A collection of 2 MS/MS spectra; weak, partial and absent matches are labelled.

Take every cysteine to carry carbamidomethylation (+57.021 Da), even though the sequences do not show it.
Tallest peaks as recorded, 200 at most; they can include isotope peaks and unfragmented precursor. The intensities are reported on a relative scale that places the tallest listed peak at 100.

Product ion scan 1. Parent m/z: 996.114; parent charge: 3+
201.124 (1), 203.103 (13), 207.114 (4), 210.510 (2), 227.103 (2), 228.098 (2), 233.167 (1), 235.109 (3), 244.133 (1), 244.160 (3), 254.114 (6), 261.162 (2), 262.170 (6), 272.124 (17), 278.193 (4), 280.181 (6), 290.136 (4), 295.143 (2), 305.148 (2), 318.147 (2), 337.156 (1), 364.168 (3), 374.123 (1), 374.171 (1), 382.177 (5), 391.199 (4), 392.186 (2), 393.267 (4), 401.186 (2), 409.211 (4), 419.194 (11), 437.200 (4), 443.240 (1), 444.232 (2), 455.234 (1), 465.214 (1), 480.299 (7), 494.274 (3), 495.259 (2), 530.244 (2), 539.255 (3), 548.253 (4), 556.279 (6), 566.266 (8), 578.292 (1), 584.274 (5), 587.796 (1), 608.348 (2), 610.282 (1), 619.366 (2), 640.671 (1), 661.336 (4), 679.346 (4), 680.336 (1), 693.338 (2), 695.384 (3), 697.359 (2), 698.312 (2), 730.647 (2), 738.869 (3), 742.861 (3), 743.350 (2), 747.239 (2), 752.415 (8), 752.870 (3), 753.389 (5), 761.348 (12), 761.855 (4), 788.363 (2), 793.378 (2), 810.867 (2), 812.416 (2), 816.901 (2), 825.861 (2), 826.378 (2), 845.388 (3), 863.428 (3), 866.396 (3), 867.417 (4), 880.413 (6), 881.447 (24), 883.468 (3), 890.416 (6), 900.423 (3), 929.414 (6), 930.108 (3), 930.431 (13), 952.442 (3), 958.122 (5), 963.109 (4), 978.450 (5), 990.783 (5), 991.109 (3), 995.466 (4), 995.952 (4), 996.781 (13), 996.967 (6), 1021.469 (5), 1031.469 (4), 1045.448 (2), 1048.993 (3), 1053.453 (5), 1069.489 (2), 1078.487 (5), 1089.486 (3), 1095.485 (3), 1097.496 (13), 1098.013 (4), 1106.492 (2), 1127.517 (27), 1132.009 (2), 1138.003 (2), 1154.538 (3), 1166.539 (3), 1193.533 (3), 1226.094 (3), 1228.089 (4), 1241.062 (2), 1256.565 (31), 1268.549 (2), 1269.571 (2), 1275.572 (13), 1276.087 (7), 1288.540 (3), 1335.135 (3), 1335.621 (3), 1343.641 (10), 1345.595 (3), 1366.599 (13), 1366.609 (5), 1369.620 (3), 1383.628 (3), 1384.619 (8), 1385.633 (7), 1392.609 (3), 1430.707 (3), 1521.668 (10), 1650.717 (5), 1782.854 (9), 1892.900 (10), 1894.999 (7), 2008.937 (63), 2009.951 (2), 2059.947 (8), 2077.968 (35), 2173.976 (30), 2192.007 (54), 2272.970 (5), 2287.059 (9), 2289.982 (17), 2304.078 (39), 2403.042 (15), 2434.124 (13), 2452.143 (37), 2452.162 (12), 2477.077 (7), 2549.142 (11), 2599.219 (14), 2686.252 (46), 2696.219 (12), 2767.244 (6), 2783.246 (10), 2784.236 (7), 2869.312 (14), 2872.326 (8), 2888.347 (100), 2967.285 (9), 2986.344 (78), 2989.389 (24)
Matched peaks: y19+ = 2289.982, y20+ +L = 2403.042, y21++ +F = 1275.572, y23++ +SF = 1392.609, b2+ +TT = 203.103, b3+ +S = 290.136, b4+ +F = 437.200, b5+ +F = 584.274, b6+ +L = 697.359, b24++ = 1384.619, y1-H2O+ = 201.124, y3-NH3+ = 444.232, y19-NH3+ = 2272.970, y20-NH3++ = 1193.533, y23-H2O++ = 1383.628, b3-H2O+ = 272.124, b4-H2O+ = 419.194, b5-H2O+ = 566.266, b6-H2O+ = 679.346, b8-H2O+ = 880.413, b9-NH3+ = 978.450, a4+ = 409.211, a5+ = 556.279, precursor+ = 2986.344
Top hit: TTSFFLNSPEKEHQEM(ox)DEGSQSLEK(lac) (low, 40%); or anything else (low, 60%)

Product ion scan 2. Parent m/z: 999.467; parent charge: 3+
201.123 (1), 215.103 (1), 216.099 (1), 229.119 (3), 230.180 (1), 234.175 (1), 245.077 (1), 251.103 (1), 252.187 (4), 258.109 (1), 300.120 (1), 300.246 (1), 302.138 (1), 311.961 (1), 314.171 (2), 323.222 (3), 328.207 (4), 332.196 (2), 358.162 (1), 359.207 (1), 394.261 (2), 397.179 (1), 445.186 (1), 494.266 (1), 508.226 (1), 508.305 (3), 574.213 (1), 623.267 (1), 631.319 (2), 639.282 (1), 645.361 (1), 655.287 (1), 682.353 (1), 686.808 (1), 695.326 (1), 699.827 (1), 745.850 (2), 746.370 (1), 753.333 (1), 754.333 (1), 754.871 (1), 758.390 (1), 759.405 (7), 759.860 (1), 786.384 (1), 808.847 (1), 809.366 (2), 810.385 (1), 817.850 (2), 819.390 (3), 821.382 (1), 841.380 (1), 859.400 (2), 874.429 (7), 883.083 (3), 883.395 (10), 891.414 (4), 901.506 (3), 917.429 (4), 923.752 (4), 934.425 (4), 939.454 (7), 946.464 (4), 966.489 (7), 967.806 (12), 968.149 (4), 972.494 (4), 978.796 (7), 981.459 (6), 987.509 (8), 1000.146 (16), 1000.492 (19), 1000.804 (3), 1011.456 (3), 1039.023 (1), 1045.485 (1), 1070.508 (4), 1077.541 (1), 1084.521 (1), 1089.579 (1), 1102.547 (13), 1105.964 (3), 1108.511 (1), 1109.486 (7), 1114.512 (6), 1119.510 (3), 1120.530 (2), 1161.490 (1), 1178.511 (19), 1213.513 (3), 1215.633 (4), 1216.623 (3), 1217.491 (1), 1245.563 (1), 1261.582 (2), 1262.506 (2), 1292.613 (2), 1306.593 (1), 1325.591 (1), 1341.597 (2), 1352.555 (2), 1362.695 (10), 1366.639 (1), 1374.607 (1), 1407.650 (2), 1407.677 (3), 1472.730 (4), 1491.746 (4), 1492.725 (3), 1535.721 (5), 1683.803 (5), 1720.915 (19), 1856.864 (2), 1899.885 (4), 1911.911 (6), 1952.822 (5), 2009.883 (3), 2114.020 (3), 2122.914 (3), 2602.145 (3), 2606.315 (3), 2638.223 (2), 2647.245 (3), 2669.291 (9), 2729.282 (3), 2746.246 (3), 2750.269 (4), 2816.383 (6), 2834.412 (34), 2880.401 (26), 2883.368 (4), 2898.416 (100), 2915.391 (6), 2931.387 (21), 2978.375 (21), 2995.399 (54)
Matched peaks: y5+ = 645.361, y6+ +N = 759.405, y8+ +EV = 987.509, y8++ = 494.266, y9+ +D = 1102.547, y21+ = 2602.145, y24+ +PPS = 2883.368, b17+ = 2009.883, b19++ +EV = 1119.510, y5-H2O++ = 314.171, y9-H2O+ = 1084.521, y21-H2O++ = 1292.613
Top hit: LPPSFPGNK(lac)DELMQHMDEVNDELIR (very low, 30%); or anything else (moderate, 70%)

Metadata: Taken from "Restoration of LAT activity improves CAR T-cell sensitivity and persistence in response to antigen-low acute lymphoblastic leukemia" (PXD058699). organism=Homo sapiens. SDS/TCEP lysis, SP3 digestion with Lys-C/trypsin, TiO2 then Fe-NTA phosphopeptide enrichment, high-pH C18 fractionation into 12 concatenated fractions; SILAC (light/medium/heavy) analysed on Q Exactive HF-X. Digest: trypsin. Tandem mass spectra were obtained on Q Exactive HF-X. These are deconvoluted peaks, so an ion of higher charge, the precursor included, can appear at its 1+ m/z.